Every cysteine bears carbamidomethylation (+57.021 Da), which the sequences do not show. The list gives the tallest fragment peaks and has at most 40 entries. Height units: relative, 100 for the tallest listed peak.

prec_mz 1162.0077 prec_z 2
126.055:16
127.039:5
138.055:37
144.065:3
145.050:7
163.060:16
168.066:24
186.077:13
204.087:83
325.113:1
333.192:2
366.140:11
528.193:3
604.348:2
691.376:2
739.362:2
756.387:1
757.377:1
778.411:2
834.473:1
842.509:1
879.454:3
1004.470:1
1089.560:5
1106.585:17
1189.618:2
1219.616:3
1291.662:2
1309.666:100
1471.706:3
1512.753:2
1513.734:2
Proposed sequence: IN[+1216.4229]TSSGTIWK - highly likely, 90%
Mods: an N-glycan of composition HexNAc2Hex5 on N2; Calculated mass: 2321.9996 Da; Share of listed intensity explained: 82%; Bonds covered: 5 of 9; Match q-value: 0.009; Neutral mass: 2322.001 Da
What each peak is: {"y(2)": 333.19, "y(5)": 604.35, "y(6)": 691.38, "y(7)": 778.41, "y(8)": 879.45, "b(8)-H2O": 756.39, "b(8)-NH3": 757.38, "HexNAc fragment": 138.06, "HexNAc fragment": 144.07, "HexNAc-2H2O": 168.07, "HexNAc-H2O": 186.08, "HexNAc": 204.09, "HexHexNAc": 366.14, "Hex2HexNAc": 528.19, "Y0": 1106.59, "Y1": 1309.67, "Y2": 1512.75}

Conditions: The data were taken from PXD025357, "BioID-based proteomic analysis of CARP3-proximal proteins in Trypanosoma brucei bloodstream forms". Species sampled: Trypanosoma brucei. Conditions of this sample: material: cells; time: bloodstream form. The proteins were cleaved with trypsin. Spectra from Q Exactive. The software merged each recognised isotope cluster into one peak at charge 1.